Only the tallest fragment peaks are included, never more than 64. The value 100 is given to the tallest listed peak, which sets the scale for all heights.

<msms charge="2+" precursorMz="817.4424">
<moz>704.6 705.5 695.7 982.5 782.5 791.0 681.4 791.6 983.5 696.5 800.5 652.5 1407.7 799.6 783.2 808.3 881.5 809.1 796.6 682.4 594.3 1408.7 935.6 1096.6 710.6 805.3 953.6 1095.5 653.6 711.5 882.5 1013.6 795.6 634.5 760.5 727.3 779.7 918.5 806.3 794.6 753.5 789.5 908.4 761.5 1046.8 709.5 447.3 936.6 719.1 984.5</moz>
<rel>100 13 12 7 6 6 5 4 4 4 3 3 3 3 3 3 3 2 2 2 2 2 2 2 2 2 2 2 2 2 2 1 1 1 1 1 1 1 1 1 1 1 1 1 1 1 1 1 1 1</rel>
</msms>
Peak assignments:
594.3  y5
652.5  b6
653.6  b6 iso1
681.4  y6
682.4  y6 iso1
695.7  y13-H2O++
704.6  y13++
808.3  p-H2O++
881.5  y8
882.5  y8 iso1
953.6  b9
982.5  y9
983.5  y9 iso1
1407.7  y13
1408.7  y13 iso1
Proposed peptide: LLPNTITSISFGENK (99%)
Modified residues: none
Chemical formula: C73H120N18O24
Calculated mass: 1632.8723 Da
Error: -1.2 ppm
Bond coverage: 5 of 14
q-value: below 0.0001
Precursor neutral mass: 1632.870 Da
Residues the ladder does not order: P3-I6, S8-I9, F11-K15

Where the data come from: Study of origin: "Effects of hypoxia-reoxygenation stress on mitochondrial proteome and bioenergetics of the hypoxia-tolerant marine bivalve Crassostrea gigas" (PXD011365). Sampled organism(s): Magallana gigas. Recorded for this sample: material: gill mitochondria; extract: phosphoprotein-enriched mitochondrial proteins. Proteins were subjected to digestion with trypsin. Fragment tolerance: 0.5 m/z.